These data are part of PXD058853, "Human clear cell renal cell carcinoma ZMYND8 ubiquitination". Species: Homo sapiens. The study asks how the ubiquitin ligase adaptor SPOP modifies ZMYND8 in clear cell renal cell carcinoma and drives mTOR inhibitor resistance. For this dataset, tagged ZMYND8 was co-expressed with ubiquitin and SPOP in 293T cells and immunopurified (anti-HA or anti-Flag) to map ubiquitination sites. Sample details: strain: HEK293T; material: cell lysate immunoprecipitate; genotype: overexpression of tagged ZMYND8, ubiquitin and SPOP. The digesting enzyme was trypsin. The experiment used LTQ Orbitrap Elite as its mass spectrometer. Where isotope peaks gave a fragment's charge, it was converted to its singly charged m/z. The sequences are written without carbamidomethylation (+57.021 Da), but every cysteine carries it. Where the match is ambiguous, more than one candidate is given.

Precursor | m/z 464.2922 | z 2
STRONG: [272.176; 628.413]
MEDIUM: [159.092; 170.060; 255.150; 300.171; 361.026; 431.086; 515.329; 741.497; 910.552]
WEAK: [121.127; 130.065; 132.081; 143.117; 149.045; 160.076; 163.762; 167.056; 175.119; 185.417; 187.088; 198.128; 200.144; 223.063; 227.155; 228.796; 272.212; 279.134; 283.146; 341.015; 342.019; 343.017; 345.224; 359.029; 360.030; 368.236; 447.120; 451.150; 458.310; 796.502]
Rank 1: WLLGLAVR - 0.99
Chemical formula: C45H74N12O9
Calculated monoisotopic mass: 926.5702 Da
Intensity explained: 54%
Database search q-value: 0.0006
Source protein: RNA transcription, translation and transport factor protein (RTRAF, Q9Y224)
Taxon: Homo sapiens
Measured neutral mass: 926.570 Da
Specificity: one end was not made by the enzyme
Peak assignments: 159.09 (W immonium) | 175.12 (y1) | 272.18 (a2) | 300.17 (b2) | 345.22 (y3) | 458.31 (y4) | 515.33 (y5) | 628.41 (y6) | 741.50 (y7)